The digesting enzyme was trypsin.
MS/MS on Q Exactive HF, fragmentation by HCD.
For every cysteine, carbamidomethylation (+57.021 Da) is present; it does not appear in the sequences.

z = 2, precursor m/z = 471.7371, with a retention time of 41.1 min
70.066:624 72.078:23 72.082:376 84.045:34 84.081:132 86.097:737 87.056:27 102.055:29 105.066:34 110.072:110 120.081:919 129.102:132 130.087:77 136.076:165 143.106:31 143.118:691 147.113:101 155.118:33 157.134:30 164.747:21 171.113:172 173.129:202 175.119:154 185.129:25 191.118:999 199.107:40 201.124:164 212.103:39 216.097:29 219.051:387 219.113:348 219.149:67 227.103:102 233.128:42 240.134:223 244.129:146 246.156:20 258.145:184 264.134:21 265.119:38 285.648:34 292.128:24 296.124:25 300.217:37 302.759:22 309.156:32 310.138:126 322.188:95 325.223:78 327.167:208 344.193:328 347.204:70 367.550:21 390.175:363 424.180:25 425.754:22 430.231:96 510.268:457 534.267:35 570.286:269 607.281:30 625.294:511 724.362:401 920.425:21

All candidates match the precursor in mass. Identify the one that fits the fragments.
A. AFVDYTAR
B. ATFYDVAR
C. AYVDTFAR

A = AFVDYTAR.

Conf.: very high
Explained peaks: Imm-V = 72.08, Imm-F = 120.08, Imm-Y = 136.08, y1 = 175.12, a2 = 191.12, b2 = 219.11, y2 = 246.16, internal YT = 265.12, y3 = 347.20, y4 = 510.27, y5-H2O = 607.28, y5 = 625.29, y6 = 724.36